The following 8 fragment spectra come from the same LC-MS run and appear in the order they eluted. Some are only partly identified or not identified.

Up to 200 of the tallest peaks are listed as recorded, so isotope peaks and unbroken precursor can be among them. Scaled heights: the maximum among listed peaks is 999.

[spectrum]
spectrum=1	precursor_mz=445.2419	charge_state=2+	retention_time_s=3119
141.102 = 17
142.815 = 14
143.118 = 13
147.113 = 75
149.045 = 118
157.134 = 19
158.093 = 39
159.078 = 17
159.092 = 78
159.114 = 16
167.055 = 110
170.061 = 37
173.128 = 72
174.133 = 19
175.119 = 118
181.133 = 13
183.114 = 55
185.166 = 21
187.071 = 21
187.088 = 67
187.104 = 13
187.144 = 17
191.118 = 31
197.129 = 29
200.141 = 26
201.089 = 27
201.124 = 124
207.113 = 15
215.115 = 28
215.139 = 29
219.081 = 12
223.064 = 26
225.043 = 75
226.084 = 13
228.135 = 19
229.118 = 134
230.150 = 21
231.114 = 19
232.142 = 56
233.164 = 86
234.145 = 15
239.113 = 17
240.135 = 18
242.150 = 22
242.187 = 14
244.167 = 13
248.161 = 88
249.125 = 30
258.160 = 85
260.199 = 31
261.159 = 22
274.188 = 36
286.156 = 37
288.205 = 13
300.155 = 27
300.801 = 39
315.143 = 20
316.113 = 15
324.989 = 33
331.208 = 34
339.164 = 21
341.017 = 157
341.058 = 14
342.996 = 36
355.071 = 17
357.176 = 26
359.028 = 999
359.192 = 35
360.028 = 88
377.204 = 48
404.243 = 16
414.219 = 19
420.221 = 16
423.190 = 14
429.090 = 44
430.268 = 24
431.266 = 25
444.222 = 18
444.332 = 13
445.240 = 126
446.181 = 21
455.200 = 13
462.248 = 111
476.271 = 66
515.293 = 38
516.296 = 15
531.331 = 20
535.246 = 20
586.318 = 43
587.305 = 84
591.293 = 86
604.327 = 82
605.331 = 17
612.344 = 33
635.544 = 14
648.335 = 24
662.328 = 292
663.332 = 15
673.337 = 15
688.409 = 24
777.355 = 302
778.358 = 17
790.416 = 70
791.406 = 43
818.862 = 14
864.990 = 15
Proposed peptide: VWQVETK
Confidence in the match: 99%
Close rivals: none found
Mods: none; Monoisotopic mass: 888.4705 Da; From protein: Angio-associated, migratory cell protein (Aamp, G3V7V2)
Identified fragments: 147.113 = y1+; 159.092 = W immonium; 230.150 = y2-H2O+; 248.161 = y2+; 258.160 = a2+; 286.156 = b2+; 359.192 = y3-H2O+; 377.204 = y3+; 414.219 = b3+; 476.271 = y4+; 586.318 = y5-H2O+; 587.305 = y5-NH3+; 604.327 = y5+; 605.331 = y5+ isotope; 790.416 = y6+

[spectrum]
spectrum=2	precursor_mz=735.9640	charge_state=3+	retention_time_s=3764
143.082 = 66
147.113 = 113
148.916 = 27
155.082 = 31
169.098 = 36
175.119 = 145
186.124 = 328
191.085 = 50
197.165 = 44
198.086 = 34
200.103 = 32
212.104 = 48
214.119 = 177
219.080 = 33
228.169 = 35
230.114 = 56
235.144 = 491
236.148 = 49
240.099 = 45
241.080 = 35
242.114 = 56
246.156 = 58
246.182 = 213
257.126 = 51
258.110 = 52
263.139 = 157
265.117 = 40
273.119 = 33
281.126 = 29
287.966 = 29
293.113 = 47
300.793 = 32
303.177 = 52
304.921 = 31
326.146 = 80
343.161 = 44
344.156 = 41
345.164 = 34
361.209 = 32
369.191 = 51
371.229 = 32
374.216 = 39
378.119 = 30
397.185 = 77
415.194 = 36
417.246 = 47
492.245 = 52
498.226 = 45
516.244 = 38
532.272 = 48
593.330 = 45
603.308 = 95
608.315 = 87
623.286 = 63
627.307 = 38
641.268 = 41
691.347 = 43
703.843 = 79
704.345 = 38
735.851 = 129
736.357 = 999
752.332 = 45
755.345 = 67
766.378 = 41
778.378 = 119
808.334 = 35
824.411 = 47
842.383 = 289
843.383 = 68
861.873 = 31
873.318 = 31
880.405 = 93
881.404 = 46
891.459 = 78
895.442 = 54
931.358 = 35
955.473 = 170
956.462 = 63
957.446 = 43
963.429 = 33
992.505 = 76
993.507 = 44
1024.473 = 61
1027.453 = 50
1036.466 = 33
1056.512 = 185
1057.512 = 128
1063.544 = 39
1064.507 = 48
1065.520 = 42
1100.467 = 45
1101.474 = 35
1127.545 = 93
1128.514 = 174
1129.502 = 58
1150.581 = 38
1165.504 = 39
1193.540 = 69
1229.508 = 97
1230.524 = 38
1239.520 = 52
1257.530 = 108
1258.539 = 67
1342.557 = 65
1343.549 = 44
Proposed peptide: VYEGM[Oxidation]MHSSC[Carbamidomethyl]QQEMMDVK
Confidence in the match: 50%
Close rivals: VYEGMM[Oxidation]HSSC[Carbamidomethyl]QQEMMDVK - 45%
The site of the modification is ambiguous.
From protein: Acyl-protein thioesterase 1 (Lypla1, P70470)
Identified fragments (best match): 147.113 = y1+; 228.169 = y2-H2O+; 235.144 = a2+; 236.148 = a2+ isotope; 246.182 = y2+; 263.139 = b2+; 361.209 = y3+; 492.245 = y4+; 623.286 = y5+; 752.332 = y6+; 1342.557 = y11+; 1343.549 = y11+ isotope
Likely interfering peptide: AGAGSATLSM[Oxidation]AYAGAR, charge 2, m/z 735.86; its peaks: 175.119 = y1+; 200.103 = b3+; 246.156 = y2+; 257.126 = b4+; 303.177 = y3+; 344.156 = b5+; 374.216 = y4+; 415.194 = b6+; 516.244 = b7+; 608.315 = y6+; 842.383 = y8+; 955.473 = y9+; 1056.512 = y10+; 1127.545 = y11+

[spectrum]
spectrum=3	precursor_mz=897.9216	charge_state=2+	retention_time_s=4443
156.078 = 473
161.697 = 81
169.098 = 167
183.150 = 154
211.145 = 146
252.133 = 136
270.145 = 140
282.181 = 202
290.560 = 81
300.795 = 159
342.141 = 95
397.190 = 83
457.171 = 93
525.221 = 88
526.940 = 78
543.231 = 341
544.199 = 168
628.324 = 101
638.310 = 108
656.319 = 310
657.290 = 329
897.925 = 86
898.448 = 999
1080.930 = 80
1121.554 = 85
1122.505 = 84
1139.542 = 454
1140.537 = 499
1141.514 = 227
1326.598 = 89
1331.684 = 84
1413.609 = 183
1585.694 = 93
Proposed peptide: LPATSGEPESAVISNGEH
Confidence in the match: 90%
Close rivals: none found
Mods: none; Monoisotopic mass: 1793.8432 Da; From protein: Hydroxymethylglutaryl-CoA synthase, cytoplasmic (Hmgcs1, P17425)
Identified fragments: 156.078 = y1+; 183.150 = a2+; 211.145 = b2+; 252.133 = internal PAT-H2O; 270.145 = internal PAT; 282.181 = b3+; 342.141 = y3+; 638.310 = b7-H2O+; 656.319 = b7+; 897.925 = precursor++; 1121.554 = b12-H2O+; 1122.505 = y11-NH3+; 1139.542 = b12+; 1140.537 = b12+ isotope

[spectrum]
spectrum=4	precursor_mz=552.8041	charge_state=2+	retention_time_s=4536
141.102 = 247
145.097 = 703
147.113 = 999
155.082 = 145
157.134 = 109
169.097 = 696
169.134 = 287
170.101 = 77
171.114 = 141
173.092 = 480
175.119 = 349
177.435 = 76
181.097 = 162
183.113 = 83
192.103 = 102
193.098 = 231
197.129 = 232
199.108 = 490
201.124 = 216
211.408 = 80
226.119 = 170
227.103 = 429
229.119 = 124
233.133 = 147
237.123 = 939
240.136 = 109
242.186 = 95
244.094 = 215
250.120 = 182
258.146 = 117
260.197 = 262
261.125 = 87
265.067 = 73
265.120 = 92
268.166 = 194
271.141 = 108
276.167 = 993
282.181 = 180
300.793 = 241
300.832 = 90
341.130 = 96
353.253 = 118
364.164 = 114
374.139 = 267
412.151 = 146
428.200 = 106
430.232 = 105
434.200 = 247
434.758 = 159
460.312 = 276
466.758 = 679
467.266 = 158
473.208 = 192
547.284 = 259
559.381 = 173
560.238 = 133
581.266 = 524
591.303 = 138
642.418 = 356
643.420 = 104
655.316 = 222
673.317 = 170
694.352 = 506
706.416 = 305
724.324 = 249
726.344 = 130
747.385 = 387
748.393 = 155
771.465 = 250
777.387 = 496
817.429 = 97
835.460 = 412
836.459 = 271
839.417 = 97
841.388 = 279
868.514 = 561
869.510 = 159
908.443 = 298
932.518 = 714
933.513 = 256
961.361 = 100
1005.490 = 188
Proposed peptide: ATPEM[Oxidation]VSLLK
Confidence in the match: 99%
Close rivals: none found
Mods: oxidation on M5; Monoisotopic mass: 1103.5896 Da; From protein: Glutaryl-CoA dehydrogenase, mitochondrial (Gcdh, A6IY64)
Identified fragments: 145.097 = a2+; 147.113 = y1+; 155.082 = b2-H2O+; 173.092 = b2+; 242.186 = y2-H2O+; 260.197 = y2+; 374.139 = internal PEM[Oxidation]; 434.758 = y8-CH4SO++; 460.312 = y4+; 466.758 = y8++; 473.208 = internal PEM[Oxidation]V; 559.381 = y5+; 560.238 = internal PEM[Oxidation]VS; 642.418 = y6-CH4SO+; 643.420 = y6-CH4SO+ isotope; 706.416 = y6+; 771.465 = y7-CH4SO+; 835.460 = y7+; 836.459 = y7+ isotope; 868.514 = y8-CH4SO+; 869.510 = y8-CH4SO+ isotope; 932.518 = y8+; 933.513 = y8+ isotope
Likely interfering peptide: TYM[Oxidation]LFGSDR, charge 2, m/z 553.25; its peaks: 175.119 = y1+; 265.120 = b2+; 412.151 = b3+; 434.200 = y4+; 581.266 = y5+; 694.352 = y6+; 841.388 = y7+

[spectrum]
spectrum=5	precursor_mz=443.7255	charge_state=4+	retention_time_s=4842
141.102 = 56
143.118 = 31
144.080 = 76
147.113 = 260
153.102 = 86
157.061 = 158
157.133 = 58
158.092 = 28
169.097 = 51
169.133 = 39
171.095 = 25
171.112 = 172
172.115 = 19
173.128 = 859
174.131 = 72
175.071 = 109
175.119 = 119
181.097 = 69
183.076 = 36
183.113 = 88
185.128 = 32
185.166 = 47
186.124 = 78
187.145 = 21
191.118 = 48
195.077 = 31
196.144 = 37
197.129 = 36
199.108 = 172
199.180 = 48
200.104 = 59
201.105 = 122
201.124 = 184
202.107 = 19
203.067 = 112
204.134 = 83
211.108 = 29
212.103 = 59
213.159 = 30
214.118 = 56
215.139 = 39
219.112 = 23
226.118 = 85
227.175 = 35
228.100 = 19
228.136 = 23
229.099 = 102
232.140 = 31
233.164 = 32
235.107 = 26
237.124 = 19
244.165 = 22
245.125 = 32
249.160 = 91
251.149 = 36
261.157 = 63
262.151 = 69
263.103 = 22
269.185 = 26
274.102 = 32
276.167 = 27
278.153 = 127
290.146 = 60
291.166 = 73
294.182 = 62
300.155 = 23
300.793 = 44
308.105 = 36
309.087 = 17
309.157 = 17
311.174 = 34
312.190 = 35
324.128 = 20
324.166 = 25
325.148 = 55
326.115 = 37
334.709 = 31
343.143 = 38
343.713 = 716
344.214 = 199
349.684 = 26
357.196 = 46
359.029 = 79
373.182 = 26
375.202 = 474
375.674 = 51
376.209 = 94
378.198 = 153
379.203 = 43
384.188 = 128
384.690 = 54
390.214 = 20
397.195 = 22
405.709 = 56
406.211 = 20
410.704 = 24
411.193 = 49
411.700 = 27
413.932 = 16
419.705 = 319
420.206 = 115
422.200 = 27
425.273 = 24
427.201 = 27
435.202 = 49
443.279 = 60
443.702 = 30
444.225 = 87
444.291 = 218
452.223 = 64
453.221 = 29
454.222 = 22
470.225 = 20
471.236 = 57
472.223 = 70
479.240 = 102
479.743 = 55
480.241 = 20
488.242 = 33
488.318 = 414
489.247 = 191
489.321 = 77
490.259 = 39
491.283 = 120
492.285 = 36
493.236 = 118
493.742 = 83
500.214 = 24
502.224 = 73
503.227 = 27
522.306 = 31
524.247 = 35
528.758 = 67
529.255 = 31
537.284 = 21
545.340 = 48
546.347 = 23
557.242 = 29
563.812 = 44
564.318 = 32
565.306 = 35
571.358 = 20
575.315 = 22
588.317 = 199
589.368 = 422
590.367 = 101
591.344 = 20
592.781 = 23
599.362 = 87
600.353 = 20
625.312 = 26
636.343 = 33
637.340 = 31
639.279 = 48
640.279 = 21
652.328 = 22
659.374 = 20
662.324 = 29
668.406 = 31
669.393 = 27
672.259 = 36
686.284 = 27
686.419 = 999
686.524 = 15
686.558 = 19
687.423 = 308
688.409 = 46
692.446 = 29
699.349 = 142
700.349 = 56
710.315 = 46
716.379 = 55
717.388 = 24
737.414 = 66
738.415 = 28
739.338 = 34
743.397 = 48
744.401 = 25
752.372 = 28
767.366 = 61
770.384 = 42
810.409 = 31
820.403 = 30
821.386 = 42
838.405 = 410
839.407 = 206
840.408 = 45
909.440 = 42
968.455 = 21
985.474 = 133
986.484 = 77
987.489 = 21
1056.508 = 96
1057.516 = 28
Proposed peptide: KGEHLSDAFAQVNPMK
Confidence in the match: 99%
Close rivals: none found
Mods: none; Monoisotopic mass: 1770.8723 Da; From protein: Glutathione S-transferase theta-1 (Gstt1, Q01579)
Identified fragments: 147.113 = y1+; 169.097 = b2-NH3+; 186.124 = b2+; 245.125 = y4++; 274.102 = internal SDA; 278.153 = y2+; 324.128 = internal GEH; 343.143 = internal NPM; 357.196 = y3-H2O+; 375.202 = y3+; 375.674 = b7-NH3++; 376.209 = y3+ isotope; 384.188 = b7++; 384.690 = b7++ isotope; 410.704 = b8-H2O++; 411.193 = b8-NH3++; 411.700 = y15++++; 419.705 = b8++; 420.206 = b8++ isotope; 435.202 = b4-NH3+; 452.223 = b4+; 471.236 = y4-H2O+; 472.223 = y4-NH3+; 489.247 = y4+; 493.236 = b9++; 493.742 = b9++ isotope; 528.758 = b10++; 529.255 = b10++ isotope; 565.306 = b5+; 588.317 = y5+; 592.781 = b11++; 699.349 = b13++; 716.379 = y6+; 717.388 = y6+ isotope; 767.366 = b7+; 770.384 = y7-NH3+; 810.409 = a8+; 820.403 = b8-H2O+; 821.386 = b8-NH3+; 838.405 = b8+; 839.407 = b8+ isotope; 840.408 = b8+ 2nd isotope; 968.455 = b9-NH3+; 985.474 = b9+; 986.484 = b9+ isotope; 987.489 = b9+ 2nd isotope; 1056.508 = b10+; 1057.516 = b10+ isotope

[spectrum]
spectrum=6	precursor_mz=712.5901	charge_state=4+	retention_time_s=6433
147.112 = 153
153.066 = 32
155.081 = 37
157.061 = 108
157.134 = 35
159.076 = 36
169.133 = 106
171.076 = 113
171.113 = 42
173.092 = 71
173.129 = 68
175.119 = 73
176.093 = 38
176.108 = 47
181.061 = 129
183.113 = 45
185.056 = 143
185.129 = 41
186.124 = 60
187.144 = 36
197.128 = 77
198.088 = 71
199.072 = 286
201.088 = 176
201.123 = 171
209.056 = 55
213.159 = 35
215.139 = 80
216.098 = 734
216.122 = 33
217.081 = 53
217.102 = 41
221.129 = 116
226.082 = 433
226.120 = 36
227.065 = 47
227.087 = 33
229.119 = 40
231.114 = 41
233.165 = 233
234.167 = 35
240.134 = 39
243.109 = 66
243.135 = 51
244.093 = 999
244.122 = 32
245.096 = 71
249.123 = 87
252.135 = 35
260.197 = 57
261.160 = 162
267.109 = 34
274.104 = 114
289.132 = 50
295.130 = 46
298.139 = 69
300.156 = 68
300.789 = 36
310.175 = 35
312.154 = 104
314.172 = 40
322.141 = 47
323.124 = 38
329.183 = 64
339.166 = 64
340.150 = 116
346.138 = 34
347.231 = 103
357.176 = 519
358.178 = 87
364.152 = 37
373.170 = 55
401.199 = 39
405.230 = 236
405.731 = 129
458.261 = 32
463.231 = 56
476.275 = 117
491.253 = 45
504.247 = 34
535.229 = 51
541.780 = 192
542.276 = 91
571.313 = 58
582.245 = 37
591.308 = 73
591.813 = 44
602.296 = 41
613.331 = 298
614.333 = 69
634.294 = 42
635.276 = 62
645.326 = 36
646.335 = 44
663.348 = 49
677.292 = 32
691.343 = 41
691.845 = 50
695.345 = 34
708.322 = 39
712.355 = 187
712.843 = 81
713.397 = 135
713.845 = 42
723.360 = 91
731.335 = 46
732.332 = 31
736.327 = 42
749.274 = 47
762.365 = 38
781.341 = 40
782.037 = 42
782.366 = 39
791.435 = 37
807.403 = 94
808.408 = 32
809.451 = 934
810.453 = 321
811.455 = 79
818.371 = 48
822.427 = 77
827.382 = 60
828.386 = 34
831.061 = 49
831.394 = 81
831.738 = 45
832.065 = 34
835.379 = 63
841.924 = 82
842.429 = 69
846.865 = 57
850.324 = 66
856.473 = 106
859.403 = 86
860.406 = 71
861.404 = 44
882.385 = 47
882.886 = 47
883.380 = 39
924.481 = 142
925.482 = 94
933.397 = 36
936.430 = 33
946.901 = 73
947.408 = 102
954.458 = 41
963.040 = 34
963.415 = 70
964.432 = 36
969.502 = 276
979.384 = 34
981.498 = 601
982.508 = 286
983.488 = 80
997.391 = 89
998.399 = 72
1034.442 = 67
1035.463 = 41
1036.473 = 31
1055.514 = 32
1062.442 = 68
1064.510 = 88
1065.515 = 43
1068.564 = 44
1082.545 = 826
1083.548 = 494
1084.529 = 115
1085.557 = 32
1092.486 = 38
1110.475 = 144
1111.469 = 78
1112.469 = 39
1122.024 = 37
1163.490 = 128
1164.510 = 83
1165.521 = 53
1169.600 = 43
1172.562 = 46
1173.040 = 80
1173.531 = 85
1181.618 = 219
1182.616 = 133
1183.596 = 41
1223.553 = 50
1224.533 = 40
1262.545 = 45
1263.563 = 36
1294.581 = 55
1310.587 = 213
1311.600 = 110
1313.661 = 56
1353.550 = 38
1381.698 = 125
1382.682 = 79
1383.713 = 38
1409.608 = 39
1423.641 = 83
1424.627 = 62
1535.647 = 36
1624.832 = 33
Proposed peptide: NELFTDSEC[Carbamidomethyl]KEIAEVTGDPVHESLK
Confidence in the match: 99%
Close rivals: none found
Mods: carbamidomethylation on C9; Monoisotopic mass: 2846.3280 Da; From protein: Malonyl-CoA decarboxylase, mitochondrial (Mlycd, Q920F5)
Identified fragments: 147.112 = y1+; 157.134 = internal IA-CO; 159.076 = internal TG; 169.133 = internal PV-CO; 173.092 = internal AE-CO; 173.129 = internal VT-CO; 183.113 = internal VT-H2O; 185.129 = internal IA; 197.128 = internal PV; 199.072 = internal TD-H2O; 201.088 = internal AE; 201.123 = internal VT; 215.139 = internal EL-CO; 216.098 = a2+; 217.081 = internal TD; 217.102 = a2+ isotope; 221.129 = internal FT-CO; 226.082 = b2-H2O+; 227.065 = b2-NH3+; 227.087 = b2-H2O+ isotope; 229.119 = internal EV; 231.114 = internal FT-H2O; 233.165 = internal LF-CO; 234.167 = internal LF-CO isotope; 243.135 = internal EL; 244.093 = b2+; 245.096 = b2+ isotope; 249.123 = internal FT; 260.197 = y2+; 261.160 = internal LF; 267.109 = internal HE; 274.104 = internal TGD; 289.132 = internal C[Carbamidomethyl]K; 300.156 = internal AEV; 312.154 = internal DPV; 314.172 = internal EIA; 329.183 = a3+; 339.166 = b3-H2O+; 340.150 = b3-NH3+; 346.138 = internal FTD-H2O; 347.231 = y3+; 357.176 = b3+; 358.178 = b3+ isotope; 364.152 = internal FTD; 373.170 = internal VTGD; 405.230 = y7++; 405.731 = y7++ isotope; 458.261 = y4-H2O+; 463.231 = internal PVHE; 476.275 = y4+; 491.253 = y9++; 504.247 = b4+; 541.780 = y10++; 591.308 = y11++; 591.813 = y11++ isotope; 613.331 = y5+; 614.333 = y5+ isotope; 663.348 = internal PVHESL; 677.292 = b11++; 691.343 = y13++; 691.845 = y13++ isotope; 782.037 = y21+++; 782.366 = y21+++ isotope; 791.435 = y7-H2O+; 809.451 = y7+; 810.453 = y7+ isotope; 811.455 = y7+ 2nd isotope; 831.061 = y22+++; 831.394 = y22+++ isotope; 924.481 = y8+; 925.482 = y8+ isotope; 981.498 = y9+; 982.508 = y9+ isotope; 1055.514 = y19-H2O++; 1064.510 = y19++; 1082.545 = y10+; 1083.548 = y10+ isotope; 1122.024 = y20++; 1172.562 = y21++; 1181.618 = y11+; 1182.616 = y11+ isotope; 1224.533 = b10+; 1294.581 = b23++; 1353.550 = b11+; 1381.698 = y13+

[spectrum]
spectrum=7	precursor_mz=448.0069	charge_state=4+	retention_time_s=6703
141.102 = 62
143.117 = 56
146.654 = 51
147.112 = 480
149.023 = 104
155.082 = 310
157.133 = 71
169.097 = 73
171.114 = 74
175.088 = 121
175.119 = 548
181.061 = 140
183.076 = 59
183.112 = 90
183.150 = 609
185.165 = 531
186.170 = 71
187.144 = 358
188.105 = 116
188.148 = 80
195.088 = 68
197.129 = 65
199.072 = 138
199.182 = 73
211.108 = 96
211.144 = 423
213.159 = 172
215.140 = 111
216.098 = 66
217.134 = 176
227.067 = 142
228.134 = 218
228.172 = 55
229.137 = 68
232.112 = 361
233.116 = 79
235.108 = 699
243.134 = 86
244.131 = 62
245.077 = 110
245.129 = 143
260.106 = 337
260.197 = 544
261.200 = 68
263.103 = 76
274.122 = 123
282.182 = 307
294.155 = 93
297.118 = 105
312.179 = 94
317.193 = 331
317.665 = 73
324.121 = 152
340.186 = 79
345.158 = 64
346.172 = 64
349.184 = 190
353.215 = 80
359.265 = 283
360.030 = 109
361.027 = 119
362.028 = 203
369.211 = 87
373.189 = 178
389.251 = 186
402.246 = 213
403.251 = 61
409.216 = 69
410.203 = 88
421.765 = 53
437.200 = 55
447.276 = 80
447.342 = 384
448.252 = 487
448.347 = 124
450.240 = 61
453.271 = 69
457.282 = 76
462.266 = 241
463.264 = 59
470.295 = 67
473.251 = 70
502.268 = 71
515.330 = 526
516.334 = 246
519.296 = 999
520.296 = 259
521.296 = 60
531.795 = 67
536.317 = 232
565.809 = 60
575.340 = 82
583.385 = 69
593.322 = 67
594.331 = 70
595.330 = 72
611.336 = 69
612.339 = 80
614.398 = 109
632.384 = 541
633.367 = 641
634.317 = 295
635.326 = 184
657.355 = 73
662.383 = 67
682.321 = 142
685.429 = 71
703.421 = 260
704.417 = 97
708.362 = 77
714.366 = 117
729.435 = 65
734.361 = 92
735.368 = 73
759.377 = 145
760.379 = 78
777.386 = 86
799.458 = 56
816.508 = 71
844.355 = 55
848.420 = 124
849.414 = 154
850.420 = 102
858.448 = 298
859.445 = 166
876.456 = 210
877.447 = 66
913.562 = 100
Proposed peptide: EDPLKGHVPLALC[Carbamidomethyl]VLK
Confidence in the match: 99%
Close rivals: none found
Mods: carbamidomethylation on C13; Monoisotopic mass: 1787.9968 Da; From protein: Acyl-CoA synthetase short-chain family member 3, mitochondrial (Acss3, A0A0G2K047)
Identified fragments: 147.112 = y1+; 227.067 = b2-H2O+; 245.077 = b2+; 260.197 = y2+; 261.200 = y2+ isotope; 282.182 = internal PLA; 294.155 = internal GHV; 324.121 = b3-H2O+; 345.158 = internal ALC[Carbamidomethyl]; 359.265 = y3+; 373.189 = internal LC[Carbamidomethyl]V; 437.200 = b4-H2O+; 457.282 = y8++; 502.268 = y4-NH3+; 519.296 = y4+; 520.296 = y4+ isotope; 521.296 = y4+ 2nd isotope; 575.340 = y10++; 595.330 = y11-NH3++; 632.384 = y5+; 703.421 = y6+; 759.377 = b7-H2O+; 760.379 = b7-H2O+ isotope; 777.386 = b7+; 816.508 = y7+; 858.448 = b8-H2O+; 859.445 = b8-H2O+ isotope; 876.456 = b8+; 913.562 = y8+
Likely interfering peptide: DKLILPSIISSR, charge 3, m/z 447.94; its peaks: 175.119 = y1+; 244.131 = b2+; 349.184 = y3+; 462.266 = y4+; 470.295 = b4+; 583.385 = b5+; 662.383 = y6+

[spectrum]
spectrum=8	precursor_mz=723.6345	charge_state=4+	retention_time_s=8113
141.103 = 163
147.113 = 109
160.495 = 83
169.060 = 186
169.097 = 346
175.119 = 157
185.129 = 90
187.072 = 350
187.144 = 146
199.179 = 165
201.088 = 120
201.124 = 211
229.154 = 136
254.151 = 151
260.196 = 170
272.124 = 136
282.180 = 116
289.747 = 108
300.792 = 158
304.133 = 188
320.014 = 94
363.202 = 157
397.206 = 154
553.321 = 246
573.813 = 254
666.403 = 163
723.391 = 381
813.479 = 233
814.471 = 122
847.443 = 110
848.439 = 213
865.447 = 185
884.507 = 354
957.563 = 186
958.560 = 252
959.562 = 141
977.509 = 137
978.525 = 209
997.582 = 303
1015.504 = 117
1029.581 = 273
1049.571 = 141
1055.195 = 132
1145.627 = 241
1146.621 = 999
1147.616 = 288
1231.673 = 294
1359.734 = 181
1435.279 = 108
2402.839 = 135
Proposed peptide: KHLEPENLSNAEAVQSFLAFIQHLR
Confidence in the match: 90%
Close rivals: none found
Mods: none; Monoisotopic mass: 2890.5090 Da; From protein: Microsomal triglyceride transfer protein large subunit (Mttp, D4A1W8)
Identified fragments: 175.119 = y1+; 272.124 = internal AEA; 553.321 = y4+; 666.403 = y5+; 813.479 = y6+; 848.439 = b7+; 884.507 = y7+; 997.582 = y8+; 1231.673 = y10+; 1359.734 = y11+

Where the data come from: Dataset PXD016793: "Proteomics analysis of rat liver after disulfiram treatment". In terms of species, the sample is from Rattus norvegicus. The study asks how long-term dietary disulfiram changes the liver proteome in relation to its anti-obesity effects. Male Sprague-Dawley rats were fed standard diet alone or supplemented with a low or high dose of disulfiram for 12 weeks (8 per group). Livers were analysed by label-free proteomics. Sample details: strain: Sprague-Dawley; material: liver; treatment: none (standard diet alone); dose: 0 mg/kg body weight; medium: standard diet; time: 12 weeks. The protease here was trypsin. Acquired on Q Exactive with HCD.